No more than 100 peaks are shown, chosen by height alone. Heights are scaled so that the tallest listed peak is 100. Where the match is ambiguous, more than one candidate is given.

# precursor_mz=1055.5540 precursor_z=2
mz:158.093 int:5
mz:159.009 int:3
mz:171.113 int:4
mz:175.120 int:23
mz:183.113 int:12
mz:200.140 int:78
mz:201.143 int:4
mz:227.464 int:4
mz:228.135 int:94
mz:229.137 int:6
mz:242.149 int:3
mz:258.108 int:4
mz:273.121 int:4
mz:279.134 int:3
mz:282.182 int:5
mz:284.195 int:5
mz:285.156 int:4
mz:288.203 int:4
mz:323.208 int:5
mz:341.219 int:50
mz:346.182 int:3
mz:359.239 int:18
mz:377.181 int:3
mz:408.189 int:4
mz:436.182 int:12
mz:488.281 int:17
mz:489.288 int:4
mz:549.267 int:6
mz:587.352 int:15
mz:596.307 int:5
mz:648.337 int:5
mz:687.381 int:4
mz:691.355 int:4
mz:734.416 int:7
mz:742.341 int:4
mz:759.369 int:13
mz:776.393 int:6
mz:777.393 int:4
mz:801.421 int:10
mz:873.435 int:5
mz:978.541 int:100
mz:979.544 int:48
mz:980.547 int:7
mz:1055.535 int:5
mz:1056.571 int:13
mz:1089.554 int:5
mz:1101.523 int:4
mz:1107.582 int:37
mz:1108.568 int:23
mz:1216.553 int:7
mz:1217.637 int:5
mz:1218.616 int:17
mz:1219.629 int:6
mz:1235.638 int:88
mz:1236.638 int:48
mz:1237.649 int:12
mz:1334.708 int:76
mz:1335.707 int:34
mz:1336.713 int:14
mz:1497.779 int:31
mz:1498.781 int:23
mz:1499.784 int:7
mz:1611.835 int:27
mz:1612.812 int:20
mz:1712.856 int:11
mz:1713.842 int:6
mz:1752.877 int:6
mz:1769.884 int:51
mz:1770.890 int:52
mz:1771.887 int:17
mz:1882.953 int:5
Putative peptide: NLIGTNYVQEPFFVEALR [99%]
PTMs: none; Formula: C98H148N24O28; Precursor error: +1.9 ppm; Backbone bonds with an ion: 15 of 17; Protein match: C4-dicarboxylate transport sensor protein DctB (Pden_2963, A1B6A3); Protein positions: 132-149; Species: Paracoccus denitrificans; Precursor neutral mass: 2109.093 Da
Peak identities:
158.093,y(1)-NH3
171.113,int(IG)
175.120,y(1)
200.140,a(2)
201.143,a(2) 13C
228.135,b(2)
229.137,b(2) 13C
258.108,int(QE)
273.121,int(GTN)
284.195,int(LIG)
288.203,y(2)
323.208,b(3)-H2O
341.219,b(3)
359.239,y(3)
377.181,int(NYV)
436.182,int(GTNY)
488.281,y(4)
489.288,y(4) 13C
587.352,y(5)
596.307,b(6)-NH3
734.416,y(6)
759.369,b(7)-NH3
776.393,b(7)
777.393,b(7) 13C
978.541,y(8)
979.544,y(8) 13C
980.547,y(8) 13C2
1107.582,y(9)
1217.637,y(10)-H2O
1218.616,y(10)-NH3
1219.629,y(10)-NH3 13C
1235.638,y(10)
1236.638,y(10) 13C
1237.649,y(10) 13C2
1334.708,y(11)
1335.707,y(11) 13C
1336.713,y(11) 13C2
1497.779,y(12)
1498.781,y(12) 13C
1499.784,y(12) 13C2
1611.835,y(13)
1712.856,y(14)
1752.877,y(15)-NH3
1769.884,y(15)
1770.890,y(15) 13C
1771.887,y(15) 13C2
1882.953,y(16)

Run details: Sample source (organism): Paracoccus denitrificans PD1222. Sample conditions: strain: PD1222; material: cells; time: mid-exponential phase; extract: SDS lysate, tryptic peptides (SP3). Digestion: trypsin. MS/MS acquired on Q Exactive.